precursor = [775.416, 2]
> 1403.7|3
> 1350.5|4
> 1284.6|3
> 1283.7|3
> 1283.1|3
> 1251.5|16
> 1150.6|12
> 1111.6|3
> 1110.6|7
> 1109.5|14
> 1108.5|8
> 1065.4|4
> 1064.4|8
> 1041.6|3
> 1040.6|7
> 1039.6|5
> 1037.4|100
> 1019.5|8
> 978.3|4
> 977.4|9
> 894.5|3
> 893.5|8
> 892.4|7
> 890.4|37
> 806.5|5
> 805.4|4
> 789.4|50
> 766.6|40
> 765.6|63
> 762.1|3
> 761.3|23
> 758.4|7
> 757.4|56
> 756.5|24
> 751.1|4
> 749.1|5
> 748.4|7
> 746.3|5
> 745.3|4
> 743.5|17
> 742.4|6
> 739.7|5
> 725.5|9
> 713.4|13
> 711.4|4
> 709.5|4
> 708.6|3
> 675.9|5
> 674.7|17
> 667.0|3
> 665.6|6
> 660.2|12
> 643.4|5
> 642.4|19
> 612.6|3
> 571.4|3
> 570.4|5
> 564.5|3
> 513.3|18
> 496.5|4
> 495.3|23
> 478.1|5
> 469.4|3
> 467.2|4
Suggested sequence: AQVTIFTPTSANTAK
ID confidence: 0.99
Formula: C68H112N18O23; Share of listed intensity explained: 44%; Measured neutral mass: 1548.817 Da; Residues the ladder does not order: A1-V3, P8-A14
Marked peaks: 789.4 y8, 890.4 y9, 1037.4 y10, 1150.6 y11, 1251.5 y12, 513.3 b5, 660.2 b6, 761.3 b7, 1403.7 b14, 1019.5 y10-H2O, 495.3 b5-H2O, 642.4 b6-H2O, 743.5 b7-H2O, 496.5 b5-H2O M+1, 762.1 b7 M+1

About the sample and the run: Species listed for the study: Bathymodiolus thermophilus and Bathymodiolus azoricus. Recorded for this sample: material: gill tissue. Proteins were proteolysed with trypsin. The fragment scans are low resolution (about ±0.5 m/z).